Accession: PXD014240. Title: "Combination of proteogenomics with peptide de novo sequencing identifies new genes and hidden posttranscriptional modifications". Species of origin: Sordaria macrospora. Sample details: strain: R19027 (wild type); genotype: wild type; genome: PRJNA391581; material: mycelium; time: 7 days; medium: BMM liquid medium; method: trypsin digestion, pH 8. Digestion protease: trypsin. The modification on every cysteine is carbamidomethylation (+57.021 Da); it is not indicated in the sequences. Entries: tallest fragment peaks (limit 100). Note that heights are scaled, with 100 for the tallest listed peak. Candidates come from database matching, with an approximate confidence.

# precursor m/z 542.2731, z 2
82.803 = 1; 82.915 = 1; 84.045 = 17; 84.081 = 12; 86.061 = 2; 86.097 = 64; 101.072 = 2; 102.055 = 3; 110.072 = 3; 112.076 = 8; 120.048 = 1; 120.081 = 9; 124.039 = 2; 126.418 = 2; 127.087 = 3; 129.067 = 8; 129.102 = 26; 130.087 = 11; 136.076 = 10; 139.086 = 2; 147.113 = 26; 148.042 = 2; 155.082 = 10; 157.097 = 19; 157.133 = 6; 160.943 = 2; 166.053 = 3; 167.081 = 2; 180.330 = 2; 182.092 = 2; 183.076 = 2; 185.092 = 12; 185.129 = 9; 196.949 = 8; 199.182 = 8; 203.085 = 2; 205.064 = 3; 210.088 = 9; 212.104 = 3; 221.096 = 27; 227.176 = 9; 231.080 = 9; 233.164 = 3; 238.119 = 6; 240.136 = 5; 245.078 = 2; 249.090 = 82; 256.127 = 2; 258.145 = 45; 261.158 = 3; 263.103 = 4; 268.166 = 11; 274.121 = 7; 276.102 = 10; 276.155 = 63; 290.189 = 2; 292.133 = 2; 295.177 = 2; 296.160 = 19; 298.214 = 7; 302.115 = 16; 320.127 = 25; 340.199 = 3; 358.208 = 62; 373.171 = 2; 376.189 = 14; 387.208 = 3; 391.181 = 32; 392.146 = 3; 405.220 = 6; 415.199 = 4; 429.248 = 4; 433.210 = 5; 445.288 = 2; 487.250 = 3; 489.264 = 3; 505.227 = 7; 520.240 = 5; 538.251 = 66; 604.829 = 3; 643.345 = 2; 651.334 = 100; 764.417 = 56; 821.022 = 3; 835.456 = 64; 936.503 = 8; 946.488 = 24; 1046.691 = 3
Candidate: M[Oxidation]TAILFDEK
Probability: 99%
PTMs: oxidation on M1; Bond coverage: 8 of 8; Species: Sordaria macrospora; Precursor neutral mass: 1082.532 Da; Stretches of unproven order: none
Annotation: y1 (147.11); y2 (276.16); y3 (391.18); y4 (538.25); y5 (651.33); y6 (764.42); y7 (835.46); y8 (936.50); b2 (249.09); b3 (320.13); b4 (433.21); y1-H2O (129.10); y1-NH3 (130.09); y2-H2O (258.15); y3-H2O (373.17); y4-H2O (520.24); b2-CH4SO (185.09); b2-H2O (231.08); b3-CH4SO (256.13); b3-H2O (302.12); b4-H2O (415.20); a1 (120.05); a2 (221.10); a3 (292.13); internal-AI-CO (157.13); internal-AI (185.13); internal-IL-CO (199.18); internal-IL (227.18); internal-LF-CO (233.16); internal-DE (245.08); internal-LF (261.16); internal-FD (263.10); internal-AIL (298.21); internal-LFD (376.19); internal-FDE (392.15); internal-LFDE (505.23); immonium E-H2O (84.05); immonium K-NH3 (84.08); immonium L/I (86.10); immonium E (102.06); immonium F (120.08)